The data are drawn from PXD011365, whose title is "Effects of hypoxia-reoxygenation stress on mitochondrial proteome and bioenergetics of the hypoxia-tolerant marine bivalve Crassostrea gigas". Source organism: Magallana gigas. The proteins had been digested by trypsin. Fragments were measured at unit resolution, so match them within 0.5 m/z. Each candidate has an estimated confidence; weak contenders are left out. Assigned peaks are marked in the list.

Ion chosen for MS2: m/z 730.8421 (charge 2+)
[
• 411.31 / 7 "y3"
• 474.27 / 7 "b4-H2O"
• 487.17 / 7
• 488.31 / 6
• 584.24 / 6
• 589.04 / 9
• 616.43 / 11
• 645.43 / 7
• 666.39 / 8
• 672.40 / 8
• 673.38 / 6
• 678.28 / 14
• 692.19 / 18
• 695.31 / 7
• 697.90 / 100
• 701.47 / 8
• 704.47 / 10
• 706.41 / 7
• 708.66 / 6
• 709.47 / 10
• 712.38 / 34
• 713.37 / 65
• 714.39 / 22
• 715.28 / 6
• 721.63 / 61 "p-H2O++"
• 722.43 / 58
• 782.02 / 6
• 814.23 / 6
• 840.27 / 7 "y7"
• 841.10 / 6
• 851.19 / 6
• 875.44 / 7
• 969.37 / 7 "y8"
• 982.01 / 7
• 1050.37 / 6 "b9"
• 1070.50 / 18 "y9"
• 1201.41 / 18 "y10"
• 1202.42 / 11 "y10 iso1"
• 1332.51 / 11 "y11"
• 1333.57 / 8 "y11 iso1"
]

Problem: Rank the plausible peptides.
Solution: KMMTETQAEYTK, probability 99%

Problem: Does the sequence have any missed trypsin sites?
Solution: Number missed: 1, directly after K1.

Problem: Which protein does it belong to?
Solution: Tetraspanin (CGI_10010785, K1QBC6), residues 116 to 127; the same sequence is also encoded elsewhere (other genes: 1).

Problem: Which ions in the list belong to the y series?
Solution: y3, y7, y8, y9, y10 and y11.